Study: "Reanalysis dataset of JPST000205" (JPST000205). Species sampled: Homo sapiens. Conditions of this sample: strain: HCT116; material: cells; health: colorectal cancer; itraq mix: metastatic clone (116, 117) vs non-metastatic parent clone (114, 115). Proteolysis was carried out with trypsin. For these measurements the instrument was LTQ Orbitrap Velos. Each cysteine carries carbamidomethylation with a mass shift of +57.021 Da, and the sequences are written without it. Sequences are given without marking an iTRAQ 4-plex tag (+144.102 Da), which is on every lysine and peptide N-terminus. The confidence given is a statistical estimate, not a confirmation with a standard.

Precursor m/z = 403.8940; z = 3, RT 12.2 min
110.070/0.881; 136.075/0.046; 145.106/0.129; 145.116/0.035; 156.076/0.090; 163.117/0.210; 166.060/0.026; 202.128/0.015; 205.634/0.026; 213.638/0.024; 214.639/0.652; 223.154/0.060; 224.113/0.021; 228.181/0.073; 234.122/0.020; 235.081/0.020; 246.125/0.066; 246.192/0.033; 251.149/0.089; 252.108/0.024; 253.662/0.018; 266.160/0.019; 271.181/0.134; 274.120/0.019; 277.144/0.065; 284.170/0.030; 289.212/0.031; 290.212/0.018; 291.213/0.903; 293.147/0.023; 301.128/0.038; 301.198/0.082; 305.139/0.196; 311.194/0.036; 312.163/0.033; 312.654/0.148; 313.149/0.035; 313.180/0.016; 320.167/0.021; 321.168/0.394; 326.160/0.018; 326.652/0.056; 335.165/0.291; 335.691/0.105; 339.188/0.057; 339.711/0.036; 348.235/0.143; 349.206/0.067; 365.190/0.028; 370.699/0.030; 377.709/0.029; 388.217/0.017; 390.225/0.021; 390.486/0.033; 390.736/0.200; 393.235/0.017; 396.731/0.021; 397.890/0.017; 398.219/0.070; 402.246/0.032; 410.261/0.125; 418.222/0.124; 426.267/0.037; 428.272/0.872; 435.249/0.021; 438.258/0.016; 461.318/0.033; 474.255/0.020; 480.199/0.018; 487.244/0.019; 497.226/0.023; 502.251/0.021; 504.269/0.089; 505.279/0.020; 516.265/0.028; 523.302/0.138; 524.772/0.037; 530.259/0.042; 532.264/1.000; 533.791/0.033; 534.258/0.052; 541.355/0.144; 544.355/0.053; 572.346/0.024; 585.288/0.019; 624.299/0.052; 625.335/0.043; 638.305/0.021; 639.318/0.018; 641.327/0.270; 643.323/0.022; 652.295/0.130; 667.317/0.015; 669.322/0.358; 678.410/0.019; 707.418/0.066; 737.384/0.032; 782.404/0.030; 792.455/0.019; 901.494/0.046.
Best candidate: CINHLHK, 0.98
Mods: only the fixed ones | Calculated monoisotopic mass: 1208.6692 Da | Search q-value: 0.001 | Species: Homo sapiens
Annotation: [(532.264, "b3"), (291.213, "y1"), (110.070, "Imm-H"), (428.272, "y2"), (214.639, "y2^2"), (669.322, "b4"), (335.165, "b4^2"), (641.327, "a4"), (305.139, "b1"), (541.355, "y3"), (271.181, "y3^2"), (652.295, "b4-17"), (145.106, "tag ion"), (410.261, "y2-18"), (418.222, "b2"), (251.149, "HL internal"), (504.269, "a3"), (398.219, "p-17^3"), (277.144, "a1"), (223.154, "HL-28 internal"), (326.652, "b4-17^2"), (339.711, "y4^2"), (782.404, "b5"), (365.190, "INH internal"), (252.108, "NH internal"), (390.225, "a2"), (224.113, "NH-28 internal"), (502.251, "NHLH internal"), (396.731, "y5^2"), (505.279, "a3 13C"), (792.455, "y5"), (678.410, "y4"), (326.160, "b4-18^2"), (397.890, "p-18^3"), (388.217, "y5-17^2")]